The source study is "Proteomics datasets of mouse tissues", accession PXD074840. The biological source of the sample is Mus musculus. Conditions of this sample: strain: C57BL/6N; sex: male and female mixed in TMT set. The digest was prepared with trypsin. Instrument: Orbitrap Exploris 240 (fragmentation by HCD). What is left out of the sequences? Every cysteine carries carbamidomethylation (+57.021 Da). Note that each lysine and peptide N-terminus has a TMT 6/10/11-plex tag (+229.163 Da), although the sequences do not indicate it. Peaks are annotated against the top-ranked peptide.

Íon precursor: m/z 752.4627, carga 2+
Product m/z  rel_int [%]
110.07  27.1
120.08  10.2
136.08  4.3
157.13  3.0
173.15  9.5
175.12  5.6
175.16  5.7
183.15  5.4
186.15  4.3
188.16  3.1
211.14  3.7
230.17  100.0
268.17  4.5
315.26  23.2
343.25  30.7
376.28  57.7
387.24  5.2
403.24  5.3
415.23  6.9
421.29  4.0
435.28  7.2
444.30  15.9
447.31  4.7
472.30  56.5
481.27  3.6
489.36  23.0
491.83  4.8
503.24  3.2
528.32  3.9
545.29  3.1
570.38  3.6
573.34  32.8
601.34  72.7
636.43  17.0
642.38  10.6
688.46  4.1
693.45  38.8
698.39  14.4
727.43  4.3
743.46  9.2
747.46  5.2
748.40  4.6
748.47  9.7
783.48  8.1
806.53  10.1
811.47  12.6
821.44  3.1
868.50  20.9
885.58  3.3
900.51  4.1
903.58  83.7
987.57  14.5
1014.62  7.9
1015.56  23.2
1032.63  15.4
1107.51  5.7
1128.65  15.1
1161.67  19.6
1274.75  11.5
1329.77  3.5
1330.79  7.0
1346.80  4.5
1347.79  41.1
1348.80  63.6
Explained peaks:
| m/z | ion |
|---|---|
| 376.28 | y1 |
| 489.36 | y2 |
| 636.43 | y3 |
| 693.45 | y4 |
| 806.53 | y5 |
| 903.58 | y6 |
| 1032.63 | y7 |
| 1161.67 | y8 |
| 343.25 | b1 |
| 472.30 | b2 |
| 601.34 | b3 |
| 698.39 | b4 |
| 811.47 | b5 |
| 868.50 | b6 |
| 1015.56 | b7 |
| 1128.65 | b8 |
| 1014.62 | y7-H2O |
| 315.26 | a1 |
| 444.30 | a2 |
| 573.34 | a3 |
| 783.48 | a5 |
| 987.57 | a7 |
| 743.46 | p-H2O^2+ |
| 183.15 | int PL-CO |
| 211.14 | int PL |
| 268.17 | int PLG |
| 415.23 | int PLGF |
| 528.32 | int PLGFI |
| 120.08 | imm F |
| 230.17 | whole tag |
Peptide matches:
1. LEEPLGFIK (almost certain, 99%)
Mods: only the fixed ones
Chemical formula: C66[13C]8H120N12[15N]2O18
Theoretical neutral mass: 1502.9114 Da
Explained intensity: 72%
Protein: Synaptophysin-like protein 2 (Sypl2, O89104)
Protein positions: 31-39
Order not fixed by the main ion series: none